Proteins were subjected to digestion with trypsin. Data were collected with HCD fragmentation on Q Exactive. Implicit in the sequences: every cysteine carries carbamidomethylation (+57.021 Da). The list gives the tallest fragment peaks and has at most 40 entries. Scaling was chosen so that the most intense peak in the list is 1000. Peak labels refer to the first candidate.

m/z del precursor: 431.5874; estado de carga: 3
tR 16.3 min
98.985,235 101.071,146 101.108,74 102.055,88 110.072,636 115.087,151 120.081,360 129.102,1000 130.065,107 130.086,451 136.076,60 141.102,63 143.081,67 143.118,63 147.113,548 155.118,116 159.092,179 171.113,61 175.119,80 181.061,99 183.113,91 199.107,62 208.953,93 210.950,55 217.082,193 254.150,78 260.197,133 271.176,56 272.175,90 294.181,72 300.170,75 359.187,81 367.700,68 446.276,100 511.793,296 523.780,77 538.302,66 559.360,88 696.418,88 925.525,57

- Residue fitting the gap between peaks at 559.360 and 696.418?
  Subtraction gives 137.058, which matches the residue mass of histidine (H) (137.059).

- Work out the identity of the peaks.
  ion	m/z
y1-H2O	129.102
H immonium	110.072
y1	147.113
y1-NH3	130.086
y8++	511.793
W immonium	159.092
internal AA-CO	115.087
Q immonium	101.071
y2	260.197
y3	446.276
b2-NH3	183.113
internal LW-CO	272.175
y4	559.360
y5	696.418
b7-NH3++	359.187
b3-NH3	254.150
internal LW	300.170
a1	101.108
b7++	367.700
internal AA	143.081
y9-H2O++	538.302
internal PT	199.107
internal PT-CO	171.113
y7	925.525
b3	271.176

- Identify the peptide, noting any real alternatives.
  1) KAAPTQHLWIK: secure